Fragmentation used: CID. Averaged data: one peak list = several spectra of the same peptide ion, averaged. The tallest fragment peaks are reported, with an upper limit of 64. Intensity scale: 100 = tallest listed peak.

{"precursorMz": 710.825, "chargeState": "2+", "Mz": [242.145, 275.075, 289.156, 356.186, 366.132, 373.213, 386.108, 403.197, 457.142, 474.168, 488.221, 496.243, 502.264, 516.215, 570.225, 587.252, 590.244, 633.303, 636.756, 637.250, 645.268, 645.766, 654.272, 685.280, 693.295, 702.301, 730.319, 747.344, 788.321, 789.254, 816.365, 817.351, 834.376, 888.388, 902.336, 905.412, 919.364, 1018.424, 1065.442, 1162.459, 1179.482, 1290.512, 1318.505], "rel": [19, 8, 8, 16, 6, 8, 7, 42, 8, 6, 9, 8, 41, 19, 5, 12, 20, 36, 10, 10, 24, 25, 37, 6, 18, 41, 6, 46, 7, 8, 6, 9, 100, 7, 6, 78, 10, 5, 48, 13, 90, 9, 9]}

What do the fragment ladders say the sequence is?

The precursor ion (m/z 710.825, charge 2+) has a neutral mass of 1419.635 Da.

Beginning at water plus a proton (19.018), read the y ions from the C-terminus:
y2 289.156: +270.138 = a mass that would fit N + R
y3 403.197: +114.041 = N
y4 502.264: +99.067 = V
y5 633.303: +131.039 = M
y6 747.344: +114.041 = N
y7 834.376: +87.032 = S
y8 905.412: +71.036 = A
y(n) 1065.442: +160.030 = a mass that would fit C + G
y(n) 1179.482: +114.040 = N
Delta mass, final y ion to intact peptide (MH+): 241.16 = a mass that would fit K + L/I, or L/I + Q

b series, N-terminal residue first, counted from a proton (1.007):
b2 242.145: +241.138 = a mass that would fit L/I + Q
b3 356.186: +114.041 = N
b(n) 516.215: +160.029 = a mass that would fit C + G
b(n) 587.252: +71.037 = A
b(n) 788.321: +201.069 = a mass that would fit N + S
b(n) 919.364: +131.043 = M
b(n) 1018.424: +99.060 = V
Last b -> MH+ - H2O (whole peptide): 384.21 = an unread stretch

Partial sequence: [gap 241.138]N[gap 160.029]ASNMVN[gap 270.138].

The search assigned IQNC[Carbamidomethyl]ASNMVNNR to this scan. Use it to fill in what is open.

The gap of 241.138 is IQ, calculated 241.143.
The gap of 160.029 is C[Carbamidomethyl], calculated 160.031.
The gap of 270.138 is NR, calculated 270.144.
The whole peptide comes to 1419.635 Da, against 1419.635 measured.

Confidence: confident, 99%
Ion assignments: 834.376: y7, 1179.482: y10, 905.412: y8, 1065.442: y9, 747.344: y6, 403.197: y3, 502.264: y4, 702.301: precursor-NH3++, 654.272: y11++, 633.303: y5, 645.766: y11-NH3++, 645.268: y11-H2O++, 590.244: y10++, 516.215: b4, 242.145: b2, 356.186: b3, 1162.459: y10-NH3, 587.252: b5, 919.364: b8, 817.351: y7-NH3, 1290.512: y11-NH3, 488.221: a4, 289.156: y2, 275.075: internal-NC[Carbamidomethyl], 788.321: b7, 888.388: y8-NH3, 474.168: internal-QNC[Carbamidomethyl]A, 730.319: y6-NH3, 816.365: y7-H2O, 902.336: b8-NH3, 570.225: b5-NH3, 1018.424: b9